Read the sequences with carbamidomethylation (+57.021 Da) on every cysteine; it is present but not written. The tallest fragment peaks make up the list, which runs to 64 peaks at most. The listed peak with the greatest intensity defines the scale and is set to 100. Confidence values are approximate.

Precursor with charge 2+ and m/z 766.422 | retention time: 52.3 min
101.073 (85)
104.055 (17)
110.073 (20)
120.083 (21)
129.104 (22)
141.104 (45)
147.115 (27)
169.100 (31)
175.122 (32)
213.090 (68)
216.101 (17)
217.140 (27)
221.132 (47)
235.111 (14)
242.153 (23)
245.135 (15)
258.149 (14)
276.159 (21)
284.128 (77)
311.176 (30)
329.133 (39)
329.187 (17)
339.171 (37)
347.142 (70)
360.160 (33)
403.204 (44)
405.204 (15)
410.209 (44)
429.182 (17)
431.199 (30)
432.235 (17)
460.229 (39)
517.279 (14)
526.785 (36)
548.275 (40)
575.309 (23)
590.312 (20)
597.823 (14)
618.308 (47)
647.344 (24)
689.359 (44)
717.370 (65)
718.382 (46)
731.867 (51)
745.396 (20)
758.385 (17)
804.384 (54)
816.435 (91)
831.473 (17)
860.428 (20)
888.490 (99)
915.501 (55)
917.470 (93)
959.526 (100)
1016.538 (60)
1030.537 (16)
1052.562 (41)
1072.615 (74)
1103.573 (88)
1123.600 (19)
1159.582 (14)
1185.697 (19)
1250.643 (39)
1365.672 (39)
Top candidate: MSQILAGLAVTNDAK
Match confidence: very strong
Also possible: none found
Modified residues: none | Monoisotopic mass: 1530.8076 Da | Backbone bonds with an ion: 9 of 14 | Observed mass: 1530.829 Da | Stretches of unproven order: M1-Q3, T11-A14
Fragment matches: 147.115 (y1); 548.275 (y5); 647.344 (y6); 718.382 (y7); 831.473 (y8); 888.490 (y9); 959.526 (y10); 1072.615 (y11); 1185.697 (y12); 347.142 (b3); 460.229 (b4); 129.104 (y1-H2O); 329.133 (b3-H2O); 432.235 (a4); 242.153 (int(LAG)); 311.176 (int(SQI-H2O)); 329.187 (int(SQI)); 101.073 (imm(Q)); 104.055 (imm(M))
Probable second peptide in the scan: APDFSVLDNGLEEK [z=2] - 169.100 (b2); 276.159 (y2); 284.128 (b3); 405.204 (y3); 431.199 (b4); 575.309 (y5); 689.359 (y6); 804.384 (y7); 917.470 (y8); 1016.538 (y9); 1103.573 (y10); 1250.643 (y11); 1365.672 (y12)

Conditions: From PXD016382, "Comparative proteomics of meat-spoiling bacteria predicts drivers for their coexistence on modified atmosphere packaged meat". Conditions of this sample: material: bacterial cells; medium: meat simulation medium; time: exponential growth phase. Cleavage enzyme: trypsin. Spectra from Q Exactive HF-X, fragmentation method HCD.